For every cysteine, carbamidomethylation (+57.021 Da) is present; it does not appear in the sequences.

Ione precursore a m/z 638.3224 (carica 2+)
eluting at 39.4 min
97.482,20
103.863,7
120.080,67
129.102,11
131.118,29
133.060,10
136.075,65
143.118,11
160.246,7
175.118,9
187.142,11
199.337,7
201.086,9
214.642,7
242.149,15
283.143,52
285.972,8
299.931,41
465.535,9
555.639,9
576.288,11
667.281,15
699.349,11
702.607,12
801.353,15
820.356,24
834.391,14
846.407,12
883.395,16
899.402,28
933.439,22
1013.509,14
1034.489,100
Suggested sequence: IQTIEDLQCR (almost certain)
Mods: only the fixed ones
Molecular formula: C52H90N16O19S
Intensity explained: 26%
Bond coverage: 5 of 9
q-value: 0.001
Precursor neutral mass: 1274.630 Da
Residues whose order the peaks leave open: I1-Q2, E5-D6, L7-C9
Identified fragments: y_8+ 1034.489, y_6+ 820.356, y_7+ 933.439, b_2+ 242.149, y_4+ 576.288, y_1+ 175.118

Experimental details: Species sampled: Paramecium tetraurelia. Proximity-labelled proteins separated in gel; plugs destained, reduced (DTT), alkylated (IAA), trypsin digested, ZipTip desalted; nano-LC C18 98-min gradient on Q Exactive Plus, positive mode, Top20 HCD DDA. Protease used: trypsin.